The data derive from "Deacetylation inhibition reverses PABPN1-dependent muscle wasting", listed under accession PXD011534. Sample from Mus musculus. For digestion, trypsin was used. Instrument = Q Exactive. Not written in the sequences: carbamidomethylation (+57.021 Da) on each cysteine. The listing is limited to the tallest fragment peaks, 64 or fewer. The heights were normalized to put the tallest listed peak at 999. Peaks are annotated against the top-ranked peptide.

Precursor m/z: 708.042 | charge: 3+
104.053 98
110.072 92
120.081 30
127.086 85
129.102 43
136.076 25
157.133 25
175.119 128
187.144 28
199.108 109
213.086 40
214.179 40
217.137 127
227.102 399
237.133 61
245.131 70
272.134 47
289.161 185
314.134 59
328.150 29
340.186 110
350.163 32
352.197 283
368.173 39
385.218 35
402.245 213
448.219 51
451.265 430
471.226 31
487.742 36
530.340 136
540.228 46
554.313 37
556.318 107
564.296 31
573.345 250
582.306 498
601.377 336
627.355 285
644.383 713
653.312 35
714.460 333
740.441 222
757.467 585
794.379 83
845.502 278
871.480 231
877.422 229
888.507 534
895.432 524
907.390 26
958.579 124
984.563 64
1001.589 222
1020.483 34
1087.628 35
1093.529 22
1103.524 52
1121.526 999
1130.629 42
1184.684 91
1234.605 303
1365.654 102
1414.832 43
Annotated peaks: imm M 104.053 | imm H 110.072 | y(1) 175.119 | a(2) 187.144 | int. TP 199.108 | int. PD 213.086 | int. IM-CO 217.137 | int. PE 227.102 | int. HV 237.133 | int. IM 245.131 | y(2)-NH3 272.134 | y(2) 289.161 | int. PDT 314.134 | int. TPE 328.150 | b(6)^2 340.186 | b(3) 352.197 | int. HVM 368.173 | y(3)-NH3 385.218 | y(3) 402.245 | b(8)^2 448.219 | b(4) 451.265 | int. PEIM 471.226 | b(9)-H2O^2 487.742 | int. PDTPE 540.228 | a(5) 554.313 | y(4)-NH3 556.318 | b(5)-H2O 564.296 | y(4) 573.345 | b(5) 582.306 | y(5)-NH3 627.355 | y(5) 644.383 | int. PDTPEI 653.312 | y(6)-NH3 740.441 | y(6) 757.467 | b(7) 794.379 | y(7)-NH3 871.480 | b(8)-H2O 877.422 | y(7) 888.507 | b(8) 895.432 | y(8)-NH3 984.563 | y(8) 1001.589 | a(10) 1093.529 | b(10)-H2O 1103.524 | b(10) 1121.526 | y(9) 1130.629 | b(11) 1234.605 | b(12) 1365.654
Plausible peptides:
* TIHVMPDTPEIMLAK[Carbamyl]LNR	90%
Modifications: carbamylation on K15; Calculated mass: 2121.1075 Da; Explained intensity: 84%; Cleavages seen: 15 of 17; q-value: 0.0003